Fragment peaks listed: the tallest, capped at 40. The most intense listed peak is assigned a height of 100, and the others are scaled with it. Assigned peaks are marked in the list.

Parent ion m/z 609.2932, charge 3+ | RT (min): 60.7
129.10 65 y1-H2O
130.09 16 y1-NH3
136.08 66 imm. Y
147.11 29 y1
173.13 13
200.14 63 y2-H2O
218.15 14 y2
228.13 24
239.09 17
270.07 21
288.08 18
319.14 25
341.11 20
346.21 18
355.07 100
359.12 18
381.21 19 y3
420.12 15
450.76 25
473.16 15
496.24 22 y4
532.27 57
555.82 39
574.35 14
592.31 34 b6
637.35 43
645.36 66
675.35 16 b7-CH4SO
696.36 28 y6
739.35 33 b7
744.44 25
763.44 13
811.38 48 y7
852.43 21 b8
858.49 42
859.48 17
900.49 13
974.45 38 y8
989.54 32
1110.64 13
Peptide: KTTGFGM[+15.9949]IYDSLDYAK
Confidence in the match: almost certain
Modifications: oxidation on M7; Precursor mass error: -1.4 ppm; Matched intensity: 42%; Bond coverage: 9 of 15; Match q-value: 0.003; Source protein: Small ribosomal subunit protein eS24 (Rps24, P62849); Protein's organism: Mus musculus; Neutral mass: 1824.858 Da; Specificity: one end was not made by the enzyme; Stretches of unproven order: K1-G6, S11-L12

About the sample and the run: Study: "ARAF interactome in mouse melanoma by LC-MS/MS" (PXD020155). This sample is of Mus musculus origin. Conditions of this sample: strain: NRAS-mutated mouse melanoma cells; material: cultured melanoma cells; medium: HAM F-12 with 10% fetal bovine serum; extract: anti-ARAF immunoprecipitation, on-bead tryptic digest. The digest was prepared with trypsin. MS instrument: Q Exactive HF-X | fragmentation: HCD.